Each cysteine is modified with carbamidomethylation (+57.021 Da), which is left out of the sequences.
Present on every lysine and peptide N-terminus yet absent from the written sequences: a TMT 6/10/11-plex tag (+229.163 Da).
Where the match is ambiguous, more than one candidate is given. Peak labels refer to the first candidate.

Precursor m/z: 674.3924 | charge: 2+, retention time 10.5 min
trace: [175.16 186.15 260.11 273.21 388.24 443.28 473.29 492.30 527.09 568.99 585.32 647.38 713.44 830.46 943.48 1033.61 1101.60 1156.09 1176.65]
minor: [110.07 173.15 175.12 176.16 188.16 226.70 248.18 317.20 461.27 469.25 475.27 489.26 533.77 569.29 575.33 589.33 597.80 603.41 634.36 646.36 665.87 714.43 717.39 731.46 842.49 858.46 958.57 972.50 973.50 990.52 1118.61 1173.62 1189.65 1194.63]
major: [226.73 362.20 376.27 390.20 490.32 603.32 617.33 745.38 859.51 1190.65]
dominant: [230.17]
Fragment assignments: 376.27 y1, 490.32 y2, 603.41 y3, 731.46 y4, 859.51 y5, 958.57 y6, 390.20 b1, 489.26 b2, 617.33 b3, 745.38 b4, 858.46 b5, 972.50 b6, 473.29 y2-NH3, 713.44 y4-H2O, 714.43 y4-NH3, 842.49 y5-NH3, 362.20 a1, 461.27 a2, 589.33 a3, 717.39 a4, 830.46 a5, 665.87 p-NH3(2+), 230.17 cleaved tag, 973.50 b6+i
ID: CVQQINK [0.99]
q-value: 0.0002
Precursor neutral mass: 1346.770 Da

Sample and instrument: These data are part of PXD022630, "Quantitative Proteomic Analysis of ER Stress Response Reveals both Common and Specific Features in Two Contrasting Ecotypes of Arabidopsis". The biological source of the sample is Arabidopsis thaliana. Recorded for this sample: material: whole seedlings. The protease here was trypsin. Recorded with HCD fragmentation (instrument: Q Exactive).